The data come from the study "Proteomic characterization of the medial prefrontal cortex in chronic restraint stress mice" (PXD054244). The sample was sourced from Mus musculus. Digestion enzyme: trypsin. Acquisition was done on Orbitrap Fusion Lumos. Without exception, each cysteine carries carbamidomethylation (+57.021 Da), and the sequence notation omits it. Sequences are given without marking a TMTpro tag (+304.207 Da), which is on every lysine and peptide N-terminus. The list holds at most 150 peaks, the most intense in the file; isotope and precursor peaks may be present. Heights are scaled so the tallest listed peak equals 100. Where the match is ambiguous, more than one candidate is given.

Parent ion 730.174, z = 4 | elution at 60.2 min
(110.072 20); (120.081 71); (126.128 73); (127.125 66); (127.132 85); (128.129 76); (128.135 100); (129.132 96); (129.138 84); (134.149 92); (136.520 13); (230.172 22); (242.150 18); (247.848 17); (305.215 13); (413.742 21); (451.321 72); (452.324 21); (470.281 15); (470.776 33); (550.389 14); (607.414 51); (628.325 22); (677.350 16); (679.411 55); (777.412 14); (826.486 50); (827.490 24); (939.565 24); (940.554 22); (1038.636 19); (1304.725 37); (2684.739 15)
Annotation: y1 +K at 451.321; y2 +V at 550.389; y3 +G at 607.414; b3 +VFQ at 679.411; b4 +F at 826.486; b5 +L at 939.565; b6 +V at 1038.636; internal-LQ at 242.150; immonium F at 120.081; tag ion at 305.215; tag reporter at 126.128; tag reporter at 127.125; tag reporter at 127.132; tag reporter at 128.129; tag reporter at 128.135; tag reporter at 129.132; tag reporter at 129.138; tag reporter at 134.149; y1 M+1 at 452.324; b4 M+1 at 827.490
Likeliest peptide: VFQFLVLQLNTTDLASSEGVK - 0.90
Cleavages seen: 7 of 20
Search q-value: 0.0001
Protein match: Large ribosomal subunit protein mL37 (Mrpl37, Q921S7)
Measured neutral mass: 2916.667 Da